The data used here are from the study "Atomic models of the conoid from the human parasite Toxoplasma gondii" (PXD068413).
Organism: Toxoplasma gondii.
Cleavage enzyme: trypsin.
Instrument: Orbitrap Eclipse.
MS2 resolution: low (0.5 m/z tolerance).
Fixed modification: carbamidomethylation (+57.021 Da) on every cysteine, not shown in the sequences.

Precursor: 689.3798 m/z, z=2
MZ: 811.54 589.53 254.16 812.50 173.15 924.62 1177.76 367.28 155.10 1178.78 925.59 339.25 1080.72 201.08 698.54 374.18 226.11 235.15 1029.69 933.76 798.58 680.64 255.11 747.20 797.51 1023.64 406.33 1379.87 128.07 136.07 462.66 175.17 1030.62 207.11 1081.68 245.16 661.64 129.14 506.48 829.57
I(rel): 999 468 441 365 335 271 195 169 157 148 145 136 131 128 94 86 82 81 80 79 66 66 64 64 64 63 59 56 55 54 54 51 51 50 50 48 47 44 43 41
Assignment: VTPGVLPQYTFR 0.99
Modified residues: none
Molecular formula: C65H100N16O17
Monoisotopic mass: 1376.7452 Da
Share of listed intensity explained: 61%
Cleavages seen: 6 of 11
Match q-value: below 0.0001
Protein's organism: Toxoplasma gondii
Precursor neutral mass: 1376.745 Da
Assignments:
m/z 136.07: Y immonium
m/z 173.15: a2
m/z 175.17: y1
m/z 201.08: b2
m/z 589.53: y10++
m/z 680.64: parent-H2O++
m/z 811.54: y6
m/z 812.50: y6 isotope
m/z 924.62: y7
m/z 925.59: y7 isotope
m/z 1023.64: y8
m/z 1080.72: y9
m/z 1081.68: y9 isotope
m/z 1177.76: y10
m/z 1178.78: y10 isotope